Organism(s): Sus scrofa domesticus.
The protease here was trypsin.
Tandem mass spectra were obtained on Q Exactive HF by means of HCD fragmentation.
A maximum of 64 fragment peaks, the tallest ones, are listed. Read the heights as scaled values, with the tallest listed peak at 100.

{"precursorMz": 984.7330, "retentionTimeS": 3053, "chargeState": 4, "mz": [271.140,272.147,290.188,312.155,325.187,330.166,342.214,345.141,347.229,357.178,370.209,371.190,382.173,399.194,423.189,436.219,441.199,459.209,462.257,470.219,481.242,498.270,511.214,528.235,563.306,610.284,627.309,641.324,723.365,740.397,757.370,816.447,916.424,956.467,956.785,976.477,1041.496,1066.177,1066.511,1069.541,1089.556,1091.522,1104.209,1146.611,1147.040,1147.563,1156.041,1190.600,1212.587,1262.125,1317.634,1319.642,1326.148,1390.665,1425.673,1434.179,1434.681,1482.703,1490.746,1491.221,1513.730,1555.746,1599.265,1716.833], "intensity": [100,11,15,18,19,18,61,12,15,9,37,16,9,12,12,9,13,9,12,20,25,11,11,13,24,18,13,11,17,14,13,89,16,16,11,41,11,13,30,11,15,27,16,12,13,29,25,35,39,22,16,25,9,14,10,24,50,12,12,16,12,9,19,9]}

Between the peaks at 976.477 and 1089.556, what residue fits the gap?
The residue matching the gap of 113.079 is leucine or isoleucine (L/I), residue mass 113.084.

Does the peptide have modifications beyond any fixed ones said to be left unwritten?
Yes, the following: carbamidomethylation on H23 and carbamidomethylation on C27.

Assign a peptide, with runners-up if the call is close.
VGNVQELSELSEQVLETLHDAMH[+57.0215]ETLC[+57.0215]PGVTDISK [90%]

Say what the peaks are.
271.14 [b3] | 816.45 [y8] | 342.21 [a4] | 1434.68 [y25++ isotope] | 976.48 [y9] | 1212.59 [y21++] | 370.21 [b4] | 1190.60 [y11] | 1066.51 [y28+++ isotope] | 1091.52 [y19++] | 481.24 [b5-NH3] | 1319.64 [y12] | 1156.04 [y20++] | 563.31 [y5] | 1434.18 [y25++] | 1262.13 [y22++] | 610.28 [b6-NH3] | 330.17 [int. ELS] | 312.16 [int. ELS-H2O] | 723.37 [b7-NH3] | 956.47 [b9] | 371.19 [int. QEL] | 1317.63 [y23-NH3++] | 347.23 [y3] | 1089.56 [y10] | 1390.67 [y24++] | 740.40 [b7] | 1066.18 [y28+++] | 1147.04 [y20-H2O++] | 627.31 [b6] | 757.37 [y13++] | 1513.73 [y13] | 462.26 [y4] | 345.14 [int. SEQ] | 1490.75 [y26++] | 498.27 [b5] | 1069.54 [b10] | 1425.67 [y25-NH3++] | 357.18 [int. VQE] | 1326.15 [y23++] | 459.21 [int. ELSE]